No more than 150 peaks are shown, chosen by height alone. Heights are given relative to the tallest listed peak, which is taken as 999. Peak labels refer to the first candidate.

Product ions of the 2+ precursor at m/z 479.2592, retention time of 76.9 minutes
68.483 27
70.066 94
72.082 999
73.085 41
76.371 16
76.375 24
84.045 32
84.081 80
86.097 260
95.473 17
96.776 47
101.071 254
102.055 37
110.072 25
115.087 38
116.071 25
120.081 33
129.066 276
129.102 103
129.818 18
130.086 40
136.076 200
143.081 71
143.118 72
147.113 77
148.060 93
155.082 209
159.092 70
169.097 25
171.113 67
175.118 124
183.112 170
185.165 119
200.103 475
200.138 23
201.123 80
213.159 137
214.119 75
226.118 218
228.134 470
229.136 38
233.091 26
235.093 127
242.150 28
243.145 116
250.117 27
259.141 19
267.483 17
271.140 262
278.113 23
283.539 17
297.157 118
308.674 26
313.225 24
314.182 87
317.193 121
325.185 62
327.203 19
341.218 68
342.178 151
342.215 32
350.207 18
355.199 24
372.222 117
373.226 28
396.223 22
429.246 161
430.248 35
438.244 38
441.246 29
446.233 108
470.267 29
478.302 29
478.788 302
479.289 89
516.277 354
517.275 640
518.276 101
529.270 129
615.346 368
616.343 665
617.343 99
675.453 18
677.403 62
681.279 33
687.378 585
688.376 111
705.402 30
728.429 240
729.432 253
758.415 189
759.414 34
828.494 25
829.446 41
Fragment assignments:
- y1+, 175.118
- y3+, 317.193
- y4+, 446.233
- y5+, 517.275
- y5++, 259.141
- y6+, 616.343
- y6++, 308.674
- y7+, 687.378
- y8+, 758.415
- b2+, 200.103
- b3+, 271.140
- b4+, 342.178
- b5+, 441.246
- a3+, 243.145
- a4+, 314.182
- int(AA-CO), 115.087
- int(AA), 143.081
- int(AV-CO), 143.118
- int(AV), 171.113
- int(AAV), 242.150
- Imm-V, 72.082
- Imm-E-H2O, 84.045
- Imm-Q, 101.071
- Imm-E, 102.055
- Imm-V iso1, 73.085
- y5+ iso1, 518.276
- y6+ iso1, 617.343
- y7+ iso1, 688.376
- y8+ iso1, 759.414
Assignment: AQAAVAEAAR [very high, 99%]
Modifications: none
Error: -0.1 ppm
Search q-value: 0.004
Specificity: one end was not made by the enzyme

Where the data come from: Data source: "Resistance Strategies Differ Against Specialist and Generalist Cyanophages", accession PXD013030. Conditions of this sample: organism: Synechococcus; treatment: cyanophage infection. The proteins were cleaved with trypsin. Which instrument and fragmentation? Q Exactive and HCD.